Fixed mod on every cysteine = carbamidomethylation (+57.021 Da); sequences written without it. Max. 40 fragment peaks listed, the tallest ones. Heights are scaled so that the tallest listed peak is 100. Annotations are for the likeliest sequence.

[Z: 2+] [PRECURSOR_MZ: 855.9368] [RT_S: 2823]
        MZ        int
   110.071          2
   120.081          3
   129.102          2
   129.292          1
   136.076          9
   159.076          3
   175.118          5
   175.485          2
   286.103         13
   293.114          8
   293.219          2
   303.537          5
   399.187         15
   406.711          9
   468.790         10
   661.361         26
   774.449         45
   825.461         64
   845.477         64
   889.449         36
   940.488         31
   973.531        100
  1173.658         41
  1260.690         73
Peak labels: 136.076 = imm Y, 159.076 = b2, 175.118 = y1, 293.114 = int. YE, 661.361 = y6, 774.449 = y7, 845.477 = y8, 973.531 = y9, 1173.658 = y11, 1260.690 = y12
Peptide call: SAYESSLQALNSATLR [very high]
Modifications: none; Precursor mass error: +0.4 ppm; Share of listed intensity explained: 66%; Bond coverage: 8 of 15; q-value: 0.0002; Organism: Chlamydomonas reinhardtii; Order not shown by the fragments: S1-A2, Y3-E4, S6-L7, N11-L15

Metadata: In terms of species, the sample is from Chlamydomonas reinhardtii. Sample conditions: material: cells, membrane-enriched pellet; treatment: UV-B; time: 16 h; medium: High Salt Medium. Cleavage enzyme: trypsin. The mass spectrometer was Q Exactive HF.